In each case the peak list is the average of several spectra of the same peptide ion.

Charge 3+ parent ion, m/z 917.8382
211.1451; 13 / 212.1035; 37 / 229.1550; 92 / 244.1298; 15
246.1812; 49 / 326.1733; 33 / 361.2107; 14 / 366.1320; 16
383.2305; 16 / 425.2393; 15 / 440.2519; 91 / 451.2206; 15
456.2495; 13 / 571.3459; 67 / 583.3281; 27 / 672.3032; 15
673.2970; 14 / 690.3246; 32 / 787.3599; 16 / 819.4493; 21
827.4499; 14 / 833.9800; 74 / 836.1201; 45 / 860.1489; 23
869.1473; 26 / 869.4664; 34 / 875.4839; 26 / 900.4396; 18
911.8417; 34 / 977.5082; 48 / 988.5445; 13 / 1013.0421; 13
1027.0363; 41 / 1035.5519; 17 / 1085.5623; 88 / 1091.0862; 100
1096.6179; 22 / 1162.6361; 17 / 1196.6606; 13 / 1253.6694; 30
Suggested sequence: STRGEVLAVGN[Deamidated]GRILENGEVKPLDVK (prob. 90%)
Modifications: deamidation on N11
Chemical formula: C118H203N35O40
Theoretical neutral mass: 2750.4927 Da
Explained intensity: 54%
Source protein: Co-chaperonin GroES (groES, P0A6F9)
Protein positions: 35-60
Order taken from the database: S1-N11, G12-E16, N17-E19, P22-L23, V25-K26
Fragment annotation: 211.1451 [internal PL], 229.1550 [y2-17], 246.1812 [y2], 326.1733 [internal PLD], 361.2107 [y3], 425.2393 [internal PLDV], 571.3459 [y5], 827.4499 [b16^2], 833.9800 [y15^2], 911.8417 [p-18^3], 977.5082 [b19^2], 1027.0363 [b20^2], 1085.5623 [b11], 1091.0862 [b21^2], 1253.6694 [b24^2]

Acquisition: The sample is from Escherichia coli. Method used for fragmentation: HCD.